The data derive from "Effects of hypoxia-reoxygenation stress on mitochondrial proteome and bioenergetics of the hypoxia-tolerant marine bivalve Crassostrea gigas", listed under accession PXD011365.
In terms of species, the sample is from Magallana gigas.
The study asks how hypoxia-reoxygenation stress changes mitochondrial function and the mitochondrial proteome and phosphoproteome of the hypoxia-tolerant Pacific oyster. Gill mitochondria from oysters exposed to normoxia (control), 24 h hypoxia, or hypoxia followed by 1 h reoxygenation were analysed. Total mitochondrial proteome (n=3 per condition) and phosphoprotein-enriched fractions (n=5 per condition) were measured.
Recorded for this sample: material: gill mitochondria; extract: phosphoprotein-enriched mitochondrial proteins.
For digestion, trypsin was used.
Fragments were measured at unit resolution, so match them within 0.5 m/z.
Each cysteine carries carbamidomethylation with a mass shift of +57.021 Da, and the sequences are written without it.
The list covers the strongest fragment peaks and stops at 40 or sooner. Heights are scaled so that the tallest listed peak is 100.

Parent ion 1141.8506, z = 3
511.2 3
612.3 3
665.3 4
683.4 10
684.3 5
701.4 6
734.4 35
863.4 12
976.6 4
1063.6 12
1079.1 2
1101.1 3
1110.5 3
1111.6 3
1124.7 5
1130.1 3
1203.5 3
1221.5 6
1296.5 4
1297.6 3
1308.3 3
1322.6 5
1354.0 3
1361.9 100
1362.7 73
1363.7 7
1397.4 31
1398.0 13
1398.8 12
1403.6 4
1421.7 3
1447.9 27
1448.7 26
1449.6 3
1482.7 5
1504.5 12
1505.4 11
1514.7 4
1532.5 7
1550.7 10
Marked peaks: 511.2: b6-H2O, 612.3: b7-H2O, 683.4: b8-H2O, 684.3: b8-H2O M+1, 701.4: b8, 734.4: y19+++, 976.6: b11-H2O, 1101.1: y19++, 1110.5: y10, 1111.6: y10 M+1, 1296.5: y11, 1297.6: y11 M+1, 1361.9: y24++, 1397.4: y25++, 1447.9: y26++, 1504.5: y27++
Candidate: ATGGELTAPPVVETSKNEDDDWGEDFSEEAVK selected as M+1
Posterior probability: 50%
Alternative assignments: ATGGELTAPPVVETSKN[+0.9840]EDDDWGEDFSEEAVK (5%)
Either deamidation, or the instrument picked a heavier isotope.
Observed mass: 3422.530 Da (M+1 peak)